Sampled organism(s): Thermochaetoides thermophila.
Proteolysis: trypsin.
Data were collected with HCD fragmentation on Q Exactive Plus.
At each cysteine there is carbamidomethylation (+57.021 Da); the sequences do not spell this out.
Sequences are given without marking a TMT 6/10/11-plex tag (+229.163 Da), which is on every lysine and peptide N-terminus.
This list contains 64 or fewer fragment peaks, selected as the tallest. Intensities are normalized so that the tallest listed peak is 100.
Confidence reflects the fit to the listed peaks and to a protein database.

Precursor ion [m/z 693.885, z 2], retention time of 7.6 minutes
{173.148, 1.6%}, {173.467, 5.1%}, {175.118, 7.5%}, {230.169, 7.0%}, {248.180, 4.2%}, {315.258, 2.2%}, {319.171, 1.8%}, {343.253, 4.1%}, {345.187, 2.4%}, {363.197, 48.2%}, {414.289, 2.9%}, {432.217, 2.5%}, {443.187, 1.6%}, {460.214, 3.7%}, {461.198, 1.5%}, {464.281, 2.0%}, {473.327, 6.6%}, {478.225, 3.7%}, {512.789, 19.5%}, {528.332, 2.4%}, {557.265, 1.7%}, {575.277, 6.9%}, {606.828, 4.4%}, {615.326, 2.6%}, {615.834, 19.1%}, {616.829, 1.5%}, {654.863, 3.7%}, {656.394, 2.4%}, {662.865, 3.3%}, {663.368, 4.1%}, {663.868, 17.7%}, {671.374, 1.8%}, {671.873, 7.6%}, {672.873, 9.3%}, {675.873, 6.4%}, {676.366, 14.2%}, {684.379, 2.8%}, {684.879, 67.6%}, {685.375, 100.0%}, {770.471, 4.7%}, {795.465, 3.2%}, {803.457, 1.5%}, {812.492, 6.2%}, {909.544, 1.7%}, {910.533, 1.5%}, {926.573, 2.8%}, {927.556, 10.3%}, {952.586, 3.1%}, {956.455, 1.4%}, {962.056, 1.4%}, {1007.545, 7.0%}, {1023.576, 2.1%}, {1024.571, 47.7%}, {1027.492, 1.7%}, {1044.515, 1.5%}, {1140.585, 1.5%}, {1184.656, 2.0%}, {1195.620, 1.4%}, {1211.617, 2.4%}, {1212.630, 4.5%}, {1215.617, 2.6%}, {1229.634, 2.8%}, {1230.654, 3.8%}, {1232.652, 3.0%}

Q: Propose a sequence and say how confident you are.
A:
1. LANQRPN(deam)STR (confidence 99%)

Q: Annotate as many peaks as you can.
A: 175.118 is y1; 363.197 is y3; 478.225 is y4; 575.277 is y5; 1044.515 is y9; 343.253 is b1; 414.289 is b2; 528.332 is b3; 656.394 is b4; 812.492 is b5; 909.544 is b6; 1024.571 is b7; 512.789 is b7 2+; 606.828 is b9 2+; 345.187 is y3-H2O; 460.214 is y4-H2O; 461.198 is y4-NH3; 557.265 is y5-H2O; 956.455 is y8-NH3; 1027.492 is y9-NH3; 795.465 is b5-NH3; 1007.545 is b7-NH3; 1195.620 is b9-NH3; 315.258 is a1; 684.879 is prec-H2O 2+; 685.375 is prec-NH3 2+; 230.169 is tag ion

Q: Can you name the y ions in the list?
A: y1, y3, y4, y5 and y9.

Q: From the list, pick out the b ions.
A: b1, b2, b3, b4, b5, b6, b7 and b9.

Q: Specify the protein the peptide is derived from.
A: Uncharacterized protein (CTHT_0056870, G0SCD9, Chaetomium thermophilum), residues 60 to 69.

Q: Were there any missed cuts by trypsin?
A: The peptide contains none.